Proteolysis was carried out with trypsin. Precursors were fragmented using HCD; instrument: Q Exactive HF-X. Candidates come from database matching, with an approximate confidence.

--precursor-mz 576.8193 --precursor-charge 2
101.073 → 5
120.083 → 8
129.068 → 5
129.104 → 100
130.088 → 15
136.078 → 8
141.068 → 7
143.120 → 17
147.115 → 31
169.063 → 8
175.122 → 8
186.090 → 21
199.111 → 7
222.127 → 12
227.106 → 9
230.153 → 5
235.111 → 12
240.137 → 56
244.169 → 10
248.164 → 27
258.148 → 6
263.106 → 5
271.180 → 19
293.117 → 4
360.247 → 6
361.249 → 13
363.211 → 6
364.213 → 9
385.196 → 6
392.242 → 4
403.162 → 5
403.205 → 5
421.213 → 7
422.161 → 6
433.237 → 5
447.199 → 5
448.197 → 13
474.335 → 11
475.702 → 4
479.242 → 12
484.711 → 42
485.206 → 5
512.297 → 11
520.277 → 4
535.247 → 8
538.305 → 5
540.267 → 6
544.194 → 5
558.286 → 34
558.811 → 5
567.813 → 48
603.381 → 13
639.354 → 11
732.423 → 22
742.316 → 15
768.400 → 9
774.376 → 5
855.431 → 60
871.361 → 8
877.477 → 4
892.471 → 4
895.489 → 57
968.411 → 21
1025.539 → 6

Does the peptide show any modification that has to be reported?
No, none.

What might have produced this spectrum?
1. EKYEELLTK	firm

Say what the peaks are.
129.10 y1-H2O; 130.09 y1-NH3; 136.08 immonium Y; 147.12 y1; 230.15 a2; 240.14 b2-H2O; 248.16 y2; 258.15 b2; 361.25 y3; 403.21 b3-H2O; 421.21 b3; 422.16 internal YEE; 474.34 y4; 512.30 y8 2+; 535.25 internal YEEL; 567.81 precursor-H2O 2+; 603.38 y5; 732.42 y6; 774.38 b6-H2O; 877.48 y7-H2O; 895.49 y7
Looks chimeric with: GAGISETYTVR (2+), giving 129.07 b2; 175.12 y1; 186.09 b3; 538.31 y4; 639.35 y5; 768.40 y6; 855.43 y7; 1025.54 y9